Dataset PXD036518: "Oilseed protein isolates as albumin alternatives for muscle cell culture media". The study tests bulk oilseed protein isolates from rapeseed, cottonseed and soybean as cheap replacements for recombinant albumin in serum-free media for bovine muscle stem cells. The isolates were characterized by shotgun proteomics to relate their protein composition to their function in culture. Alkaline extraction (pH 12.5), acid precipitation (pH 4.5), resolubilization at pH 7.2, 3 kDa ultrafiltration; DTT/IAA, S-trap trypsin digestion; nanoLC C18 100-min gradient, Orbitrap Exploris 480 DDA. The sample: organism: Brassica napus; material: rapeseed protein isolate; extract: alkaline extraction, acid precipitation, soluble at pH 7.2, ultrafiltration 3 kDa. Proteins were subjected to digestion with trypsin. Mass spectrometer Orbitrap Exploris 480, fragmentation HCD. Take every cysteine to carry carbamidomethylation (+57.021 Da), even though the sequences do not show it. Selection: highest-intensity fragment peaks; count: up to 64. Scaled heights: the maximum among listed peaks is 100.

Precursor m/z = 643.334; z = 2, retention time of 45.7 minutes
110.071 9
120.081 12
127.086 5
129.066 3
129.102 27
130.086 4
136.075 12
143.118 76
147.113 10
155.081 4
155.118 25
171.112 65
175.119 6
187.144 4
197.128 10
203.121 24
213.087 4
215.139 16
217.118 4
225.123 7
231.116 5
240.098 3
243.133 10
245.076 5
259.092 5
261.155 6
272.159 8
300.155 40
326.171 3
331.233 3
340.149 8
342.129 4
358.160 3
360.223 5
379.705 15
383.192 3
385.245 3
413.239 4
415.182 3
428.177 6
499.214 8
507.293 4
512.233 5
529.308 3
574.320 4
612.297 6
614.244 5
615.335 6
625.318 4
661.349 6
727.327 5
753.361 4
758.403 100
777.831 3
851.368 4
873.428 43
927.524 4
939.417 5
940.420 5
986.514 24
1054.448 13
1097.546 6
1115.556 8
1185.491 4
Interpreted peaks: 129.102 [y(1)-H2O]; 130.086 [y(1)-NH3]; 143.118 [a(2)]; 147.113 [y(1)]; 171.112 [b(2)]; 213.087 [DP internal]; 215.139 [LE-CO internal]; 225.123 [LE-H2O internal]; 243.133 [LE internal]; 272.159 [a(3)]; 300.155 [b(3)]; 326.171 [IDP internal]; 331.233 [y(3)]; 340.149 [EID-H2O internal]; 358.160 [EID internal]; 379.705 [y(7)^2+]; 385.245 [a(4)]; 413.239 [b(4)]; 428.177 [PSNE internal]; 499.214 [PSNEA internal]; 574.320 [y(5)]; 612.297 [PSNEAL internal]; 625.318 [b(6)]; 661.349 [y(6)]; 758.403 [y(7)]; 873.428 [y(8)]; 986.514 [y(9)]; 1097.546 [y(10)-H2O]; 1115.556 [y(10)]
Matches:
1. GLEIDPSNEALK: very high, 99%
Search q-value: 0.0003
Measured neutral mass: 1284.653 Da
Order not fixed by the main ion series: G1-L2, N8-E9, A10-L11